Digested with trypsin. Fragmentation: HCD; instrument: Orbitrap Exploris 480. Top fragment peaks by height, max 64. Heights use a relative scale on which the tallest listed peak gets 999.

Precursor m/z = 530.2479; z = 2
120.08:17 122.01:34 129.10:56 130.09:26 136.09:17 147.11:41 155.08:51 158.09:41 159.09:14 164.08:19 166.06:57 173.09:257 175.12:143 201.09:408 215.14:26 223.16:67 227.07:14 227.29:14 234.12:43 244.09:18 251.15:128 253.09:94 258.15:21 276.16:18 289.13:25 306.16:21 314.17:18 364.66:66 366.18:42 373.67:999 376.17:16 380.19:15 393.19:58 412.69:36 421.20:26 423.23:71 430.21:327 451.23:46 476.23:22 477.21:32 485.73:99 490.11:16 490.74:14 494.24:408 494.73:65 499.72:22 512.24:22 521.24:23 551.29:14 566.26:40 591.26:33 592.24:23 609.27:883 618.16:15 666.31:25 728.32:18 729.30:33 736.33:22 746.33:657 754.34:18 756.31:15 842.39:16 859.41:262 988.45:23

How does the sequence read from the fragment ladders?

For the precursor at m/z 530.2479 in charge state 2+, the neutral mass is 1058.481 Da.

y-ion ladder, read starting at the C-terminus, from H2O plus a proton (19.018):
y1 175.12: +156.10 = R
y2 306.16: +131.04 = M
y3 393.19: +87.03 = S
y4 494.24: +101.05 = T
y5 609.27: +115.03 = D
y6 746.33: +137.06 = H
y7 859.41: +113.08 = L/I
y8 988.45: +129.04 = E
Step from the final y ion to the whole peptide (MH+): 71.04 = A

Take a proton (1.007) as the start and read the b series from the N-terminus:
b2 201.09: +200.08 = maybe A + E; order not shown
b3 314.17: +113.08 = L/I
b4 451.23: +137.06 = H
b5 566.26: +115.03 = D
b7 754.34: +188.08 = maybe G + M, or S + T; order not shown
Remainder from the last b ion to MH+ minus water: 287.14 = maybe M + R, or T + W; order not shown

Match = AELHDTSMR, mass (calc.) = 1058.481 Da. The mass differences alone cannot distinguish L from I.

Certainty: 0.99
Ion assignments: y1 at 175.12; y2 at 306.16; y3 at 393.19; y4 at 494.24; y5 at 609.27; y6 at 746.33; y6++ at 373.67; y7 at 859.41; y7++ at 430.21; y8 at 988.45; y8++ at 494.73; b2 at 201.09; b3 at 314.17; b4 at 451.23; b5 at 566.26; b7 at 754.34; y1-NH3 at 158.09; y2-NH3 at 289.13; y3-NH3 at 376.17; y4-H2O at 476.23; y4-NH3 at 477.21; y5-H2O at 591.26; y5-NH3 at 592.24; y6-H2O at 728.32; y6-NH3 at 729.30; y6-H2O++ at 364.66; y7-NH3 at 842.39; y7-H2O++ at 421.20; y8-H2O++ at 485.73; b7-H2O at 736.33; a2 at 173.09; a4 at 423.23; p-H2O++ at 521.24; int. LH-CO at 223.16; int. LH at 251.15; int. HD at 253.09; int. LHD at 366.18; int. ELH at 380.19